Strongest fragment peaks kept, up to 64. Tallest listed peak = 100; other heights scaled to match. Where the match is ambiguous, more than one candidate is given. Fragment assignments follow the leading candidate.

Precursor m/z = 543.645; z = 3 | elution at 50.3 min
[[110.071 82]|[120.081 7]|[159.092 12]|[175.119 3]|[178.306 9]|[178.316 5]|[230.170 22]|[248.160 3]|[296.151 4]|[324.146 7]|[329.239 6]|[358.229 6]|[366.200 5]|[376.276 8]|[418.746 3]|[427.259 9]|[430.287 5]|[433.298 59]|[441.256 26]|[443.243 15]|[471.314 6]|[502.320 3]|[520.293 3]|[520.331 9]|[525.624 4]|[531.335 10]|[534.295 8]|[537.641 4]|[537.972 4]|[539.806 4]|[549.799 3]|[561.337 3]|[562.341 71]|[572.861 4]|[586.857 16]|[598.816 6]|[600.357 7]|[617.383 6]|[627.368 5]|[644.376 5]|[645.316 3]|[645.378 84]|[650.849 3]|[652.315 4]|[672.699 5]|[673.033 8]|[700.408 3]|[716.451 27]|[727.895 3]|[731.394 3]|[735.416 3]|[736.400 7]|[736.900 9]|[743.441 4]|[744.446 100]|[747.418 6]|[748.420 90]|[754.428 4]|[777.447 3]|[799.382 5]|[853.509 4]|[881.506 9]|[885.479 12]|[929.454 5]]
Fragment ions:
110.071: imm H
159.092: imm W
230.170: whole tag
296.151: internal HW-CO
324.146: internal HW
329.239: b1
366.200: y4-NH3++
376.276: y1
430.287: b2
433.298: y2
441.256: b6++
443.243: y5++
531.335: b3
534.295: b7++
537.641: precursor-H2O+++
537.972: precursor-NH3+++
549.799: y7++
562.341: y3
598.816: b8++
617.383: a4
627.368: b4-H2O
645.378: b4
650.849: y9++
716.451: a5
731.394: y4-NH3
744.446: b5
748.420: y4
853.509: a6
881.506: b6
885.479: y5
Best match: (+229.16)-VTTNVHWEGK(+229.16)
Certainty: 0.99
Mods: a TMT 6/10/11-plex tag on the N-terminus and a TMT 6/10/11-plex tag on K10 | Formula: C68[13C]8H119N17[15N]2O20 | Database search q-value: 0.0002 | Measured neutral mass: 1627.913 Da | Order taken from the database: none

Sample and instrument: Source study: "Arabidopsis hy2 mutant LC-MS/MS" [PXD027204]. Source organism: Arabidopsis thaliana. Sample details: strain: Col-4; material: seedlings; genotype: wild type; medium: half-strength Murashige and Skoog, 1% sucrose, agar; fraction: 5. Protease used: trypsin. Setup: Orbitrap Fusion Lumos, HCD.